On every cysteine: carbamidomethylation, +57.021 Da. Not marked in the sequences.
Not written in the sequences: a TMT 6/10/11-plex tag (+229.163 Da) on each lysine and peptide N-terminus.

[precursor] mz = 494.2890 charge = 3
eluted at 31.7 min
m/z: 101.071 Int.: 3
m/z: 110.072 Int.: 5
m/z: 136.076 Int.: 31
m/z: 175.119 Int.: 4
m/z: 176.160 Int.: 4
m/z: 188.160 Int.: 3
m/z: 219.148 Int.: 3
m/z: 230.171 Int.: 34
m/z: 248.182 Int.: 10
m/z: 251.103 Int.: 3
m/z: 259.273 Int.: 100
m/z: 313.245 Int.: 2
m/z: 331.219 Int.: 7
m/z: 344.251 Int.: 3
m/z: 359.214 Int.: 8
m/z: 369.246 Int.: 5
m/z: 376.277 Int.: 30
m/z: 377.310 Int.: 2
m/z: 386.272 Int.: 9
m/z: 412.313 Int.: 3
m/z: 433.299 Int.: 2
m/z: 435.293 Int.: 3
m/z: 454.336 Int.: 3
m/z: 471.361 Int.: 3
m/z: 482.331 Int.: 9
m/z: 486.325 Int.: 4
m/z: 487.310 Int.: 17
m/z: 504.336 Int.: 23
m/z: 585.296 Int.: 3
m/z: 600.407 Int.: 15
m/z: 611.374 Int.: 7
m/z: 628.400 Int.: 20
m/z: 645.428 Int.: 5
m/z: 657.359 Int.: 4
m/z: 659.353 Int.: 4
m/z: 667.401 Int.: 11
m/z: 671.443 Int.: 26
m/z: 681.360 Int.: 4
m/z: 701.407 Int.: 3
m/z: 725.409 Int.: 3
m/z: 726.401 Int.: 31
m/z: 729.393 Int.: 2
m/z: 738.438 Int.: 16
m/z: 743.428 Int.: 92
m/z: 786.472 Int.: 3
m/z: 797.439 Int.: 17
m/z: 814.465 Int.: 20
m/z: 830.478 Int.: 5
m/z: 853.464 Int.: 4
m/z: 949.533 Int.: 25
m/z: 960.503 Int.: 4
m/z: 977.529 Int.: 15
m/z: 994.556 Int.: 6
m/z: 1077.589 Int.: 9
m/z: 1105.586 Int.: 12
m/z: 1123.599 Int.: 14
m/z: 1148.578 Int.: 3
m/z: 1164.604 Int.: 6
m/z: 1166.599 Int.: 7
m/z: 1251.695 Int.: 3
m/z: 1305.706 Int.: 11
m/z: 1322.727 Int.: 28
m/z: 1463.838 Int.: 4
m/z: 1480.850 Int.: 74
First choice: RIEDAYQK (99%)
Modifications: only the fixed ones; Formula: C60[13C]8H111N15[15N]2O19; Theoretical neutral mass: 1479.8451 Da; Share of listed intensity explained: 63%; Bond coverage: 6 of 7; Taxon: Bacillus subtilis; Measured neutral mass: 1479.845 Da
Annotation: 743.43 b4, 1480.85 parent, 230.17 intact tag, 136.08 immonium Y, 726.40 b4-NH3, 376.28 y1, 949.53 a6, 504.34 y2, 628.40 b3, 814.47 b5, 487.31 y2-NH3, 797.44 b5-NH3, 738.44 y4, 600.41 a3, 977.53 b6, 1105.59 b7, 667.40 y3, 482.33 b2-NH3, 1077.59 y7-H2O, 386.27 b1, 611.37 b3-NH3, 486.33 y2-H2O, 960.50 b6-NH3, 853.46 y5, 786.47 a5, 101.07 immonium Q, 471.36 a2

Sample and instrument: Organism(s): Bacillus subtilis PY79. Recorded for this sample: strain: PY79; material: mature spores; extract: high pH reversed-phase peptide fraction; fraction: 3. Proteins were cut into peptides with trypsin. Data were collected on Orbitrap Fusion.